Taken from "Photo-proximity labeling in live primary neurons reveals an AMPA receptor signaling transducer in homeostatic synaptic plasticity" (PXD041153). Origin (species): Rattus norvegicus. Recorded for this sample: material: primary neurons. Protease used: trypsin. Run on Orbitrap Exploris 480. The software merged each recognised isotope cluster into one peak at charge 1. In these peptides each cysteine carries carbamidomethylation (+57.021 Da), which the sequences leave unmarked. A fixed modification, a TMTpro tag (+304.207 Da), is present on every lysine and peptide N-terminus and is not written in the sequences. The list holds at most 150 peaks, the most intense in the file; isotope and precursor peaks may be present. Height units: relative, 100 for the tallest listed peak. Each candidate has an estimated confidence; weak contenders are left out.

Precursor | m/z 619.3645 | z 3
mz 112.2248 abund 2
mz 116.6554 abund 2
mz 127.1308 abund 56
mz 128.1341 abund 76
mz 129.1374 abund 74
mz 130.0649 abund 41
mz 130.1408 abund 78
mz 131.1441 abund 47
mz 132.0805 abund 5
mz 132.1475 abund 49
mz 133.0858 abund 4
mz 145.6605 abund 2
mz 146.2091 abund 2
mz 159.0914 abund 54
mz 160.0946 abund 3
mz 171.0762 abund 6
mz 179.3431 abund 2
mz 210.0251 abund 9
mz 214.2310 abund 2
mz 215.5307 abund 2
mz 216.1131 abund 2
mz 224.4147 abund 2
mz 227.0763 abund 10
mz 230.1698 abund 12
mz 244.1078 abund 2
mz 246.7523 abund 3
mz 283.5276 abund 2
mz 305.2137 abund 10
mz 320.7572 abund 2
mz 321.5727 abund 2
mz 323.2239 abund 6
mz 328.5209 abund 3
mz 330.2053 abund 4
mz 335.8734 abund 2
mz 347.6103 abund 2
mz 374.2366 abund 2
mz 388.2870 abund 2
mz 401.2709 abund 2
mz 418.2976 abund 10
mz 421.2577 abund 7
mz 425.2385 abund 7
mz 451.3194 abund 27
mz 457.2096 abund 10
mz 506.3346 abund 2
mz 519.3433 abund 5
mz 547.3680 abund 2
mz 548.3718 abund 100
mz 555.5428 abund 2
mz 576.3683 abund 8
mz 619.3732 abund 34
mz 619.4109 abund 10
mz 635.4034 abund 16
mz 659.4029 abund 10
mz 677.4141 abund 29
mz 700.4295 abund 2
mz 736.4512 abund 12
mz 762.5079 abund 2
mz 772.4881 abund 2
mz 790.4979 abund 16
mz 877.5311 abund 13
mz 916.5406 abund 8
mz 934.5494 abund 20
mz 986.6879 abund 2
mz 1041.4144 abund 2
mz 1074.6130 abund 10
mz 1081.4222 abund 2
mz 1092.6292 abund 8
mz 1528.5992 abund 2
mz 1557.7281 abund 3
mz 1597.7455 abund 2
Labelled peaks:
  451.3194 y1 +K
  548.3718 y2 +P
  635.4034 y3 +S
  736.4512 y4 +T
  418.2976 b1 +L
  519.3433 b2 +T
  576.3683 b3 +G
  677.4141 b4 +T
  790.4979 b5 +L
  877.5311 b6 +S
  934.5494 b7 +G
  659.4029 b4-H2O
  772.4881 b5-H2O
  916.5406 b7-H2O
  762.5079 a5
  216.1131 internal-GW-CO
  244.1078 internal-GW
  159.0914 immonium W
  305.2137 intact tag
  127.1308 reporter
  128.1341 reporter
  129.1374 reporter
  130.1408 reporter
  131.1441 reporter
  132.1475 reporter
  160.0946 immonium W iso1
Proposed peptide: LTGTLSGWTSPK (0.99)
Mods: only the fixed ones | Molecular formula: C72[13C]14H140N16[15N]4O24 | Mass error: +0.9 ppm | Bond coverage: 11 of 11 | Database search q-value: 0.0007 | From protein: Aconitate hydratase, mitochondrial (Aco2, Q9ER34) | Residues: 234-245 | Species: Rattus norvegicus